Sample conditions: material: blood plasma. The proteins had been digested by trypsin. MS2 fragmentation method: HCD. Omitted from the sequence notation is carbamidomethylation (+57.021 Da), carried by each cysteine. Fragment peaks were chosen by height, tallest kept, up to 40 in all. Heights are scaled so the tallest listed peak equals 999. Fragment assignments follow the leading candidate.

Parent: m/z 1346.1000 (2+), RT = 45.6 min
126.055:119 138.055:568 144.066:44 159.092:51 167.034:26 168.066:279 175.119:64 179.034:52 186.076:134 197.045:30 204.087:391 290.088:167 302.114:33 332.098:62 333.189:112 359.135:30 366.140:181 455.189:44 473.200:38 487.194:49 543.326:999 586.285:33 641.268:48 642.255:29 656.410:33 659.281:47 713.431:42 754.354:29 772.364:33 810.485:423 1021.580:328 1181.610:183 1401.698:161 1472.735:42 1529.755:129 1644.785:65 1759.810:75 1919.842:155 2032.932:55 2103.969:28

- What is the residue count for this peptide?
  25 amino acid residues.

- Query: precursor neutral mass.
  Neutral mass: 2690.185 Da; formula: (m/z − 1.00728) × 2.

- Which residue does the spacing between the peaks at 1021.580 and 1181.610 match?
  A residue mass of 160.031, that of cysteine (C) with carbamidomethylation, matches the observed gap of 160.030.

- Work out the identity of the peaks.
  y1 +R = 175.119; y3 +GT = 333.189; y5 +PI = 543.326; y6 +I = 656.410; y7 +G = 713.431; y8 +P = 810.485; y10 +PN = 1021.580; y11 +C = 1181.610; y13 +GY = 1401.698; y14 +A = 1472.735; y15 +G = 1529.755; y16 +D = 1644.785; y17 +D = 1759.810; y18 +C = 1919.842; y19 +I = 2032.932; y20 +A = 2103.969; b2 +WD = 302.114; b3 +G = 359.135; b4 +Q = 487.194; b6 +TA = 659.281; b7 +I = 772.364; b6-18 = 641.268; b6-17 = 642.255; b7-18 = 754.354; immonium W = 159.092

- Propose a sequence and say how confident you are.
  WDGQTAICDDGAGYCPNPGIPIGTR
Confidence in the match: confident, 99%